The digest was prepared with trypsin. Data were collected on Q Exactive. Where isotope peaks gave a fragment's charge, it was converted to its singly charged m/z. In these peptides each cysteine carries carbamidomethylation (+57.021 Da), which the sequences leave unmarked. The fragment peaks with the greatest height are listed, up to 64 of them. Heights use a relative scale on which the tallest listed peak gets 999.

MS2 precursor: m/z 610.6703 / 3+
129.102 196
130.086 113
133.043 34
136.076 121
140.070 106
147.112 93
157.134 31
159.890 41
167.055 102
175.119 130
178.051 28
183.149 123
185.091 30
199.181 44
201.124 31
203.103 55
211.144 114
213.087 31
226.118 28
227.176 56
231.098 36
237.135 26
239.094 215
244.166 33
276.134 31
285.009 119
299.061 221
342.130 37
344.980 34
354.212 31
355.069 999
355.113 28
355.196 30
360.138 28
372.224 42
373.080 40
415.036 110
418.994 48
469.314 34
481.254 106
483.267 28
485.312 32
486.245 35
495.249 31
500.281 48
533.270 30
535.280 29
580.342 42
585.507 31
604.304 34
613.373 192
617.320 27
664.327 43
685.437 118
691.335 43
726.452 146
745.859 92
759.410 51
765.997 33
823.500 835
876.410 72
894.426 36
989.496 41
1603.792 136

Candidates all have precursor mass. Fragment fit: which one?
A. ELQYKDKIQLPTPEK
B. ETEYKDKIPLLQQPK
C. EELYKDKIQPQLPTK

(B)

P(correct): 99%
Fragment assignments: y1-H2O (129.102), y1-NH3 (130.086), imm(Y) (136.076), y1 (147.112), a2 (203.103), b2-H2O (213.087), b2 (231.098), y2 (244.166), b3-H2O (342.130), y3-H2O (354.212), y3-NH3 (355.196), b3 (360.138), y3 (372.224), int KDKI (485.312), b8-H2O++ (495.249), y4 (500.281), int PLLQQ (580.342), y5 (613.373), y6 (726.452), y7 (823.500), b7-H2O (876.410), b7 (894.426), b8-H2O (989.496)